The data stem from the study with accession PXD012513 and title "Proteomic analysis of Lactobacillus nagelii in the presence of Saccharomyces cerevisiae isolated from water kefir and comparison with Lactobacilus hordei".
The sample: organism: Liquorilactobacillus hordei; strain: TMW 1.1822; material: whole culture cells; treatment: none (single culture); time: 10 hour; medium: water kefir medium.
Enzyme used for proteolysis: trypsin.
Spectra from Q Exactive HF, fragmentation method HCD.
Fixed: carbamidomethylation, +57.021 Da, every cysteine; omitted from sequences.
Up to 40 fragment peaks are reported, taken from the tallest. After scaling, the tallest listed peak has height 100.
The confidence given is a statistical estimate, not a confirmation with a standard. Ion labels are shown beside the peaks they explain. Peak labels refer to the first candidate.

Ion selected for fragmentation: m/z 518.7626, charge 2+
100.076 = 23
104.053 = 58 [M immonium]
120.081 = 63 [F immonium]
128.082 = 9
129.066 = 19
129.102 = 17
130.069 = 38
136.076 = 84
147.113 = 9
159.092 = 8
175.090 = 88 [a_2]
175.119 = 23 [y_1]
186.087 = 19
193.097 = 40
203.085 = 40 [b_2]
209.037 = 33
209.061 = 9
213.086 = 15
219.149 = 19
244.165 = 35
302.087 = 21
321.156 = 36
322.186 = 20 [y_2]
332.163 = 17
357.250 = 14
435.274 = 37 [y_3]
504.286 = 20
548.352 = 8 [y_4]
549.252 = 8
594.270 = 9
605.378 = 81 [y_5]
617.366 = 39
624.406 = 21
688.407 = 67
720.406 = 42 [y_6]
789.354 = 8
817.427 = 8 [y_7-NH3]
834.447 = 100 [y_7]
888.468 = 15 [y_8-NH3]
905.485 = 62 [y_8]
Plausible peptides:
* MANDGIIFR (90%)
Modifications: none; Chemical formula: C45H73N13O13S; Theoretical neutral mass: 1035.5172 Da; Share of listed intensity explained: 50%; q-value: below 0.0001; Protein match: GntR family transcriptional regulator (BSQ49_09975, A0A3Q8CY22); Measured neutral mass: 1035.511 Da
Looks chimeric with: AGGYAIM(+15.99)LPK, charge 2, m/z 518.78; its peaks: b_2 129.066, y_1 147.113, b_3 186.087, y_2 244.165, y_3 357.250, y_4 504.286, y_5 617.366, y_6 688.407